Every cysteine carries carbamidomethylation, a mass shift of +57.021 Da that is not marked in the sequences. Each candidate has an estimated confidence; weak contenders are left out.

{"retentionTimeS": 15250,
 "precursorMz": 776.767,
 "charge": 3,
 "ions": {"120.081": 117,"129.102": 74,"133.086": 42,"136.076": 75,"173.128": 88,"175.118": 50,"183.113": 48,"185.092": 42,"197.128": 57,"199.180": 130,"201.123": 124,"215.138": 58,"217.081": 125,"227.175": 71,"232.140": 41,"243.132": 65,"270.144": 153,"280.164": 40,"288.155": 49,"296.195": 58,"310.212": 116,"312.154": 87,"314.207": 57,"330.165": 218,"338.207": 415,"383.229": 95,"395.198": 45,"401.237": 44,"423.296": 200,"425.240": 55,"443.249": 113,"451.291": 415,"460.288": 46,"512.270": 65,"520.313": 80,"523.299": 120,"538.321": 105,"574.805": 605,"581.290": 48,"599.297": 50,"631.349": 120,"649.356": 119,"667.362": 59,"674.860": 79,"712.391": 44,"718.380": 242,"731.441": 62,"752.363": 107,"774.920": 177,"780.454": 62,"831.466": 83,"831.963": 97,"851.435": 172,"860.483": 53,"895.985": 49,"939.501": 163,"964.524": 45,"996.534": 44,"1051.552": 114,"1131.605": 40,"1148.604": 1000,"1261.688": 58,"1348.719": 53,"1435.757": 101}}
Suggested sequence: (-17.03)-QIIISEIISSLPSIVNDKYGR [almost certain, 99%]
Modifications: cyclisation to pyroglutamate on the N-terminus
Elemental formula: C105H174N26O33
Explained intensity: 89%
Backbone bonds with an ion: 17 of 20
Species: Homo sapiens
Precursor neutral mass: 2327.279 Da
Residues the ladder does not order: Q1-I3, N16-D17
Identified fragments: imm(Y) at 136.076 | int(IS-CO) at 173.128 | y1 at 175.118 | int(IS-H2O) at 183.113 | int(PS) at 185.092 | a2 at 197.128 | int(II-CO) at 199.180 | int(IS) at 201.123 | int(EI-CO) at 215.138 | int(SE) at 217.081 | int(II) at 227.175 | y2 at 232.140 | int(EI) at 243.132 | int(ISS-H2O) at 270.144 | int(ISS) at 288.155 | int(IIS-H2O) at 296.195 | a3 at 310.212 | int(ISE-H2O) at 312.154 | int(IIS) at 314.207 | int(ISE) at 330.165 | b3 at 338.207 | y3 at 395.198 | int(IISS) at 401.237 | a4 at 423.296 | int(IISE) at 443.249 | b4 at 451.291 | b5-H2O at 520.313 | y4 at 523.299 | b5 at 538.321 | y10++ at 574.805 | y11++ at 631.349 | b6-H2O at 649.356 | b6 at 667.362 | y12++ at 674.860 | y13++ at 718.380 | y6 at 752.363 | y14++ at 774.920 | b7 at 780.454 | y15++ at 831.466 | y15++ M+1 at 831.963 | y7 at 851.435 | y16++ at 895.985 | y17++ at 939.501 | y8 at 964.524 | y9 at 1051.552 | y10 at 1148.604 | y11 at 1261.688 | y12 at 1348.719 | y13 at 1435.757

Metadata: organism=Homo sapiens. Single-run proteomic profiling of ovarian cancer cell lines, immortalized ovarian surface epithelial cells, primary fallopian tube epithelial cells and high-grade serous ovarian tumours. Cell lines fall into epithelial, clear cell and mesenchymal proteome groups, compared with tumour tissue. Sample details: material: cell line; strain: OVCA433. Proteins were subjected to digestion with trypsin. Ions fragmented via HCD.